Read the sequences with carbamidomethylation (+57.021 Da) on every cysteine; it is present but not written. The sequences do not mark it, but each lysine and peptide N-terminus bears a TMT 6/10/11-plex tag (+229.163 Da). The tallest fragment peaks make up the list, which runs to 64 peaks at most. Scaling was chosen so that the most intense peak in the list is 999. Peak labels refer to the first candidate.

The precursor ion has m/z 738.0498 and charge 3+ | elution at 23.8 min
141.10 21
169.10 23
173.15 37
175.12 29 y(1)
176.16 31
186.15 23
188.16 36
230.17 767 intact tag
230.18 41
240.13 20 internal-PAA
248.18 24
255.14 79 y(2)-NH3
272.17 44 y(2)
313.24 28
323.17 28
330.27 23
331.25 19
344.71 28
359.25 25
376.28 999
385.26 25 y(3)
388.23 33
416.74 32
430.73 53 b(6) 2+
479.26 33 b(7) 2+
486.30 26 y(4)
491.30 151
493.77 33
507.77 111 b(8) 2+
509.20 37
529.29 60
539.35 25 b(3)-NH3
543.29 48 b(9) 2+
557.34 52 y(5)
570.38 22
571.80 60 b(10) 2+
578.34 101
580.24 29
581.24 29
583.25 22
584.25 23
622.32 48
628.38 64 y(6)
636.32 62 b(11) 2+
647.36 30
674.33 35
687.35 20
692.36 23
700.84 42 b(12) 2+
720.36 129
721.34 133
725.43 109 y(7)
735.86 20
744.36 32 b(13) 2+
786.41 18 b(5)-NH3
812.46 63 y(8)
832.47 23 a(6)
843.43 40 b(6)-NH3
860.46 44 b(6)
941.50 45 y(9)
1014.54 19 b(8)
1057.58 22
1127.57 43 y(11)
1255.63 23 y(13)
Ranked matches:
#1 RGLCSGPGAGEESPAATLPR (0.99)
Precursor error: +0.3 ppm | Matched intensity: 45% | Cleavages seen: 14 of 19 | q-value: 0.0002 | Source protein: Membrane-associated progesterone receptor component 2 (Pgrmc2, Q5XIU9) | Organism: Rattus norvegicus

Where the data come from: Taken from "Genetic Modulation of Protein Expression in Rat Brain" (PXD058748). In terms of species, the sample is from Rattus norvegicus. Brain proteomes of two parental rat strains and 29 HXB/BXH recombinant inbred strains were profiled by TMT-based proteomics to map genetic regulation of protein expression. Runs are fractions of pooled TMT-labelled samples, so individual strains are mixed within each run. Experimental condition: material: whole brain. Enzymatic digestion was performed using trypsin. Acquisition details: instrument Orbitrap Fusion, fragmentation HCD.